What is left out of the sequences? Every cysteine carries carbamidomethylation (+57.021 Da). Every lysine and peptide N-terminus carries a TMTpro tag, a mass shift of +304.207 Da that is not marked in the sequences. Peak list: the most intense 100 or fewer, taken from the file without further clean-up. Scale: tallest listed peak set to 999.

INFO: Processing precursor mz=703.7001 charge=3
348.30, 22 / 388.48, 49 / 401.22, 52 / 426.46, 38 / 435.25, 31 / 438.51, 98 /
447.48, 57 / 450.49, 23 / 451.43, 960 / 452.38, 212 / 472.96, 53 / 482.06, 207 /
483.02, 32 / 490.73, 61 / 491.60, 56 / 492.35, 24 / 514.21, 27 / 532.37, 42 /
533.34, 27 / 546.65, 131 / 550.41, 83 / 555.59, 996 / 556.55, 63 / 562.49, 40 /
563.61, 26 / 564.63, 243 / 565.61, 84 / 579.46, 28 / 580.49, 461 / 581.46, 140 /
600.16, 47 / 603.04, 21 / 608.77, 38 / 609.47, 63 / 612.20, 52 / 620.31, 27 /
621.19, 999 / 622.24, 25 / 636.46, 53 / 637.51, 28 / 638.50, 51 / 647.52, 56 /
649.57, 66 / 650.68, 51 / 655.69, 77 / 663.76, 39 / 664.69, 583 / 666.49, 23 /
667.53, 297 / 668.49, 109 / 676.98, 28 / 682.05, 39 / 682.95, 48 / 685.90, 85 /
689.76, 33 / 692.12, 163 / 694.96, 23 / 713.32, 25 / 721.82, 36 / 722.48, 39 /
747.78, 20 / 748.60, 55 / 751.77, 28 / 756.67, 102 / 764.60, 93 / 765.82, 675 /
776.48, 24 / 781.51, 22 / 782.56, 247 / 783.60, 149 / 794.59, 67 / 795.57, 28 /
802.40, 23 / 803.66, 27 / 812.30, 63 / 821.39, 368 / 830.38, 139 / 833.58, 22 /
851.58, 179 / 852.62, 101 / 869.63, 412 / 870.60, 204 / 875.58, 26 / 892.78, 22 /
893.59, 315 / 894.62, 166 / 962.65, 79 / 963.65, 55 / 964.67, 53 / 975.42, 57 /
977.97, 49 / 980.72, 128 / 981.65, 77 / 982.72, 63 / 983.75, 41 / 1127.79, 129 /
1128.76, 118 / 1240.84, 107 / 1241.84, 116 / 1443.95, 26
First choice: DSEGTVSFLSDSEK
Conf.: 0.99
Mods: only the fixed ones | Monoisotopic mass: 2108.0770 Da | Mass error: +0.7 ppm | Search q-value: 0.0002 | Precursor neutral mass: 2108.078 Da | Order taken from the database: D1-E3, G4-T5
Identified fragments:
451.43,y(1)+
452.38,y(1)+ isotope
482.06,b(7)-H2O++
555.59,b(8)-H2O++
562.49,y(2)-H2O+
564.63,b(8)++
580.49,y(2)+
581.46,y(2)+ isotope
621.19,b(9)++
636.46,b(3)+
637.51,b(3)+ isotope
664.69,b(10)++
667.53,y(3)+
668.49,y(3)+ isotope
756.67,b(12)-H2O++
764.60,y(4)-H2O+
765.82,b(12)++
776.48,b(5)-H2O+
782.56,y(4)+
783.60,y(4)+ isotope
794.59,b(5)+
795.57,b(5)+ isotope
830.38,b(13)++
851.58,y(5)-H2O+
852.62,y(5)-H2O+ isotope
869.63,y(5)+
870.60,y(5)+ isotope
875.58,b(6)-H2O+
893.59,b(6)+
894.62,b(6)+ isotope
962.65,b(7)-H2O+
963.65,b(7)-H2O+ isotope
980.72,b(7)+
981.65,b(7)+ isotope
1127.79,b(8)+
1240.84,b(9)+

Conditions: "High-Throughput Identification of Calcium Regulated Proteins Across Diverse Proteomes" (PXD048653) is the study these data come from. organism=Homo sapiens. Experimental condition: strain: HEK293T; material: cell lysate, soluble fraction after heating; treatment: thermal gradient 42-62 °C (PISA). Proteins were cut into peptides with trypsin. The peptide ions were fragmented by CID; the mass spectrometer was Orbitrap Eclipse. Low-resolution MS/MS; allow 0.5 m/z on fragment masses.